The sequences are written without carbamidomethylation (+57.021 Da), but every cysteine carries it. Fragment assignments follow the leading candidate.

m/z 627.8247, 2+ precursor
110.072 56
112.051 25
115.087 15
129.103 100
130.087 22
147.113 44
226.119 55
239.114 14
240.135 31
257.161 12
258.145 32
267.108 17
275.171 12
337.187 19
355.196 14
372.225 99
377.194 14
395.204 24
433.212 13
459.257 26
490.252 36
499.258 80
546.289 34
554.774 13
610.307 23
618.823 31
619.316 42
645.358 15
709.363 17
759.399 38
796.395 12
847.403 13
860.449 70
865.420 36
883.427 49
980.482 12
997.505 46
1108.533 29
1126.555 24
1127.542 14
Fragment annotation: 110.07: imm(H); 129.10: y1-H2O; 130.09: y1-NH3; 147.11: y1; 226.12: int PQ; 239.11: int HT; 240.14: b2-H2O; 257.16: y2-H2O; 258.15: b2; 267.11: int EH; 275.17: y2; 355.20: y3-NH3; 372.23: y3; 377.19: b3-H2O; 395.20: b3; 433.21: b8-H2O 2+; 459.26: y4; 490.25: y9-H2O 2+; 499.26: y9 2+; 546.29: y5; 554.77: b10 2+; 618.82: precursor-H2O 2+; 619.32: precursor-NH3 2+; 645.36: y6; 709.36: b6; 759.40: y7; 796.40: b7; 860.45: y8; 865.42: b8-H2O; 883.43: b8; 980.48: b9; 997.51: y9; 1108.53: b10; 1126.56: y10
Call: KEHTNVSSPQK
Reliability: 0.99
Error: -1.2 ppm | Backbone bonds with an ion: 10 of 10 | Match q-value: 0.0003 | Taxon: Bacillus amyloliquefaciens | Observed mass: 1253.635 Da

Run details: The sample was sourced from Bacillus amyloliquefaciens. Digest: trypsin. Measurements were performed with Q Exactive as the instrument.